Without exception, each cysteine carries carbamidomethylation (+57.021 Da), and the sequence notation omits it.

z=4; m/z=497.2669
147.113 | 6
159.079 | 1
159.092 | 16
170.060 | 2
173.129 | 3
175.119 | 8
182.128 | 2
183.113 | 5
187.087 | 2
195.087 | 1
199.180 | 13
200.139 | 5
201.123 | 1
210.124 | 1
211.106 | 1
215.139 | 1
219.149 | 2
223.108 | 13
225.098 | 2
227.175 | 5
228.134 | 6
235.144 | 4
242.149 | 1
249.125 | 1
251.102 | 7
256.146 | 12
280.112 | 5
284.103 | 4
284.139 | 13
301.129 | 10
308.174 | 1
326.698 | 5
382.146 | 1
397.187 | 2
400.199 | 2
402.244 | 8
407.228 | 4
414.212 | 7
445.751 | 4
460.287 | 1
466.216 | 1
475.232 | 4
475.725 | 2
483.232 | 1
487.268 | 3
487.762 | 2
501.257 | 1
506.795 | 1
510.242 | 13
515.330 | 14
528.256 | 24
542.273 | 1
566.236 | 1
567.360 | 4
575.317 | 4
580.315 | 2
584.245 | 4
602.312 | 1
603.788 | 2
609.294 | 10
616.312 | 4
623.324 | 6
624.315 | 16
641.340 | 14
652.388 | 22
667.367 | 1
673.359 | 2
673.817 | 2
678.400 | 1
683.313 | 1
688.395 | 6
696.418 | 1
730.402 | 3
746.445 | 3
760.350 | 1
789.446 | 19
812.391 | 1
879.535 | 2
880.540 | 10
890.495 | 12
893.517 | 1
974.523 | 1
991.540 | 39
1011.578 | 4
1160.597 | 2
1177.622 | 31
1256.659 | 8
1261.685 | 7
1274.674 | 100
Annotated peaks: y1+ +R = 175.119, y3+ +QV = 402.244, y4+ +L = 515.330, y5+ +H = 652.388, y5++ = 326.698, y6+ +H = 789.446, y7+ +T = 890.495, y7++ = 445.751, y8+ +T = 991.540, y9+ +W = 1177.622, y10+ +P = 1274.674, y11++ +A = 673.359, b2+ +QV = 228.134, b3+ +W = 414.212, b4+ +N = 528.256, b5+ +L = 641.340, y8-NH3+ = 974.523, y8-H2O++ = 487.268, y8-NH3++ = 487.762, y9-NH3+ = 1160.597, y9-H2O++ = 580.315, y10-H2O+ = 1256.659, b2-H2O+ = 210.124, b2-NH3+ = 211.106, b3-NH3+ = 397.187, b4-H2O+ = 510.242, b5-H2O+ = 623.324, b5-NH3+ = 624.315, a2+ = 200.139, internal LQ = 242.149, internal PW-CO = 256.146, internal PW = 284.139, internal WN = 301.129, internal VWN = 400.199, internal PWTTHH = 760.350, Imm-W = 159.092
Leading candidate: QVWNLAPWTTHHLQVR
Est. probability: 99%
Other candidates: none close
PTMs: none
Calculated monoisotopic mass: 1985.0384 Da
Error: +0.0 ppm
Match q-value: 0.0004
Source protein: Signal transducer and activator of transcription (NEMVEDRAFT_v1g241935, A7S084)
Residues: 660-675
Protein's organism: Nematostella vectensis
Observed mass: 1985.038 Da

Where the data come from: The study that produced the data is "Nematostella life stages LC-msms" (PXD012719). Species: Nematostella vectensis. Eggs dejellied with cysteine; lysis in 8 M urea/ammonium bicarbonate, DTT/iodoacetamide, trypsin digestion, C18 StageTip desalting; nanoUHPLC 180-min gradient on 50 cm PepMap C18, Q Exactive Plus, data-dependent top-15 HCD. Enzymatic digestion was performed using trypsin. Note that fragments of known charge are reported as if singly charged.